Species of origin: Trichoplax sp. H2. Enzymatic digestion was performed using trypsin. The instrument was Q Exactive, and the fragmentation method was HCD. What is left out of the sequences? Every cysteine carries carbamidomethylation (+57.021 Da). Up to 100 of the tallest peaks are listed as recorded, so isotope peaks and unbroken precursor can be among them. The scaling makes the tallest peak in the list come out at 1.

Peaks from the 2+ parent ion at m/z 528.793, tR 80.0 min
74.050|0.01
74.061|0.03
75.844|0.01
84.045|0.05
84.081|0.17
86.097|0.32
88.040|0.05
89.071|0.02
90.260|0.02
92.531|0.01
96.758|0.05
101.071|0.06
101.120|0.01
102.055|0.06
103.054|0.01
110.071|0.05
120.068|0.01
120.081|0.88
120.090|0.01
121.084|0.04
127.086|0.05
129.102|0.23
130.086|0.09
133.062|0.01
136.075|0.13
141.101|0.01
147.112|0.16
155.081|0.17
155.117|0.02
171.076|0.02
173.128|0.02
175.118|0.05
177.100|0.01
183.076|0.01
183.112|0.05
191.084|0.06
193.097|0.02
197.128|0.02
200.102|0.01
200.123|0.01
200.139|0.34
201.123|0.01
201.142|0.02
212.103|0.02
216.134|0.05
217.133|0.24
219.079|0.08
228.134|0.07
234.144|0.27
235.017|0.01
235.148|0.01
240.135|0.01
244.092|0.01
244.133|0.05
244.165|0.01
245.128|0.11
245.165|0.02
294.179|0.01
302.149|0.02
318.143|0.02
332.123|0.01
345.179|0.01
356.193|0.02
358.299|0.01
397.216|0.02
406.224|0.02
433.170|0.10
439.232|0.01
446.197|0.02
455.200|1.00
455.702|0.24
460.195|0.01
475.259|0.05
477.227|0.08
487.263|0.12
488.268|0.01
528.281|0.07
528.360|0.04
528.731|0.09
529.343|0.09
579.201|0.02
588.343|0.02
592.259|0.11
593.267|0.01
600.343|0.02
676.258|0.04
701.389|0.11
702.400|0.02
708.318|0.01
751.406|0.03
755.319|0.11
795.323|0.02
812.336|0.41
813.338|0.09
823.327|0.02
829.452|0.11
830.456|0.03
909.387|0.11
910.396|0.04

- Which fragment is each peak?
  y1 +R at 175.12, y4 +PNT at 487.26, y4 2+ at 244.13, y5 +L at 600.34, y6 +T at 701.39, y7 +Q at 829.45, b2 +NI at 228.13, b3 +Q at 356.19, y7-H2O 2+ at 406.22, b4-H2O at 439.23, a2 at 200.14, imm. T at 74.06, imm. Q-NH3 at 84.05, imm. L/I at 86.10, imm. Q at 101.07, a2 isotope at 201.14, y4 isotope at 488.27, y7 isotope at 830.46

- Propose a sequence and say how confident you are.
  NIQTLPNTR
Reliability: near certain, 98%
Close rivals: nothing close
Further peaks fit a co-eluting peptide: FPGYDNESK, 2+, precursor 528.74. Ions: y1 at 147.11, y2 at 234.14, b2 at 245.13, b3 at 302.15, y4 at 477.23, y5 at 592.26, y6 at 755.32, y7 at 812.34, b7 at 823.33, y8 at 909.39